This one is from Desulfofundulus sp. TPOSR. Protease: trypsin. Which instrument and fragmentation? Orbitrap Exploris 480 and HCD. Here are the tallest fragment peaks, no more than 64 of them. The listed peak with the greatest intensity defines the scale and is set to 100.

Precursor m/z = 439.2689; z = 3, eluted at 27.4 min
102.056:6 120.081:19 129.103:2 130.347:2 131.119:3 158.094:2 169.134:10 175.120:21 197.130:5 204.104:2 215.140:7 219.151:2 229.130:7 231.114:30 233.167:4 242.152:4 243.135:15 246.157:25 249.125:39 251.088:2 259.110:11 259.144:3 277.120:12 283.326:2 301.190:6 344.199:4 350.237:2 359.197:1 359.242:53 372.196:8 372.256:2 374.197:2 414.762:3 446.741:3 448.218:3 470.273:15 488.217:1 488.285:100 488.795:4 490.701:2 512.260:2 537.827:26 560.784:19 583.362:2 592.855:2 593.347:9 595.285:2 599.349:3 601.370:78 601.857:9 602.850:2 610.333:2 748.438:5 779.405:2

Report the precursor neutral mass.
In daltons, 1314.785, from (m/z − 1.00728) × 3.

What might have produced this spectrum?
IQVFEGVVIRR
Posterior probability: 95%

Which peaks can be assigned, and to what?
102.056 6 imm. E
120.081 19 imm. F
129.103 2 ?
130.347 2 ?
131.119 3 ?
158.094 2 y1-NH3
169.134 10 ?
175.120 21 y1
197.130 5 ?
204.104 2 ?
215.140 7 ?
219.151 2 ?
229.130 7 ?
231.114 30 ?
233.167 4 ?
242.152 4 b2
243.135 15 ?
246.157 25 ?
249.125 39 ?
251.088 2 ?
259.110 11 ?
259.144 3 ?
277.120 12 ?
283.326 2 ?
301.190 6 ?
344.199 4 ?
350.237 2 y6^2
359.197 1 ?
359.242 53 ?
372.196 8 ?
372.256 2 ?
374.197 2 ?
414.762 3 y7^2
446.741 3 ?
448.218 3 ?
470.273 15 ?
488.217 1 ?
488.285 100 b4
488.795 4 ?
490.701 2 ?
512.260 2 ?
537.827 26 y9^2
560.784 19 ?
583.362 2 ?
592.855 2 y10-H2O^2
593.347 9 y10-NH3^2
595.285 2 ?
599.349 3 ?
601.370 78 ?
601.857 9 y10^2
602.850 2 ?
610.333 2 ?
748.438 5 ?
779.405 2 ?

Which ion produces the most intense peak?
The signal at m/z 488.285 corresponds to b4, namely the first 4 residues (IQVF), charge 1+.

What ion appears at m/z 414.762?
It is y7^2 at m/z 414.762: the last 7 residues (EGVVIRR), charge 2+.